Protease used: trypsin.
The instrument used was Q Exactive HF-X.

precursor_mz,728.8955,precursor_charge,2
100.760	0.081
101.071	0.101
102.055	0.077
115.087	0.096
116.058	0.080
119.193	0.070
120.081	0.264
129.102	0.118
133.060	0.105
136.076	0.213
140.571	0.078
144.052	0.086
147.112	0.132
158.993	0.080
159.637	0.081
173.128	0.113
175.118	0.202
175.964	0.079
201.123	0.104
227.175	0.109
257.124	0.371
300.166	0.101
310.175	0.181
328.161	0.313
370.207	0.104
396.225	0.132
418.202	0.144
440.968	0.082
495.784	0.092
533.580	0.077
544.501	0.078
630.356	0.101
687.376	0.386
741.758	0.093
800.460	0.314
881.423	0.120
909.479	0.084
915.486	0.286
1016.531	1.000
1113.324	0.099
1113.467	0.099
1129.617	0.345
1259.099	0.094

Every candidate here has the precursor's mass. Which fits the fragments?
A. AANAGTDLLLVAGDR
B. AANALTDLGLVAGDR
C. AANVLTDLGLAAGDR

Selected: B, AANALTDLGLVAGDR. Number of matched b and y ions: 6 for A, 10 for B and 3 for C.

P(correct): 90%
Explained peaks:
mz,ion
175.118,y1
418.202,y4
630.356,y6
687.376,y7
800.460,y8
915.486,y9
1016.531,y10
1129.617,y11
257.124,b3
328.161,b4
115.087,a2
300.166,a4
370.207,int ANAL